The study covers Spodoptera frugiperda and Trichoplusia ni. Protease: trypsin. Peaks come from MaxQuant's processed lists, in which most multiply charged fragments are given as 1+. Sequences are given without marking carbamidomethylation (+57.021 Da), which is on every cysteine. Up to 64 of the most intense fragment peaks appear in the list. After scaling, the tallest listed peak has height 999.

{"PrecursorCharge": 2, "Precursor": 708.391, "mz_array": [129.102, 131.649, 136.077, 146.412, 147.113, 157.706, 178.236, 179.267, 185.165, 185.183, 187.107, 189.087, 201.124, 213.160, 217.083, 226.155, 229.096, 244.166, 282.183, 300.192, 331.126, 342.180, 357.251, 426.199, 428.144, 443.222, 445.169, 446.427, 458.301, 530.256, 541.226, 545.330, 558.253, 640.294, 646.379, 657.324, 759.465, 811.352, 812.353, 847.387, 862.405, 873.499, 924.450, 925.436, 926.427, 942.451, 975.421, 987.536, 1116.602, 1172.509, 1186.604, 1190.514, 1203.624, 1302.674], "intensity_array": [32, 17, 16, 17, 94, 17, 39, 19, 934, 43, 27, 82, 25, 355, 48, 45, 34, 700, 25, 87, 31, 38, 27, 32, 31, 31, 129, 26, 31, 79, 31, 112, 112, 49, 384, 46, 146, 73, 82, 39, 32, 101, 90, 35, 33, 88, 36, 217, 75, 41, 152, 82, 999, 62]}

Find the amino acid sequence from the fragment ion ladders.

For the precursor at m/z 708.391 in charge state 2+, the neutral mass is 1414.767 Da.

y series (read from the C-terminus; start 19.018, water plus a proton):
y1 147.113: +128.095 = K
y2 244.166: +97.053 = P
y3 357.251: +113.085 = L/I
y4 458.301: +101.050 = T
y5 545.330: +87.029 = S
y6 646.379: +101.049 = T
y7 759.465: +113.086 = L/I
y8 873.499: +114.034 = N
y9 987.536: +114.037 = N
y11 1203.624: +216.088 = maybe D + T, or E + S; order not shown
y12 1302.674: +99.050 = V
Going from the last y ion to the whole peptide (MH+): 113.10 = L/I

Here is the b series, read from the N-terminus and starting from a proton (1.007):
b2 213.160: +212.153 = maybe L/I + V; order not shown
b3 300.192: +87.032 = S
b 657.324: +357.132 = a gap that this step does not resolve

Across the two ladders, b 300.192 to the complement of y 987.536: 129.05 = E

Answer: the peptide is IVSENNITSTIPK, with calculated mass 1414.767 Da. The masses do not tell L from I, so that choice is not read from the ladders.

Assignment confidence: 99%
Peak assignments:
147.113,y1
244.166,y2
357.251,y3
458.301,y4
545.330,y5
646.379,y6
759.465,y7
873.499,y8
987.536,y9
1116.602,y10
1203.624,y11
1302.674,y12
213.160,b2
300.192,b3
657.324,b6
129.102,y1-H2O
226.155,y2-H2O
1186.604,y11-NH3
282.183,b3-H2O
640.294,b6-NH3
185.165,a2
187.107,internal VS
189.087,internal TS
217.083,internal SE
229.096,internal NN
331.126,internal SEN
342.180,internal NNI
445.169,internal SENN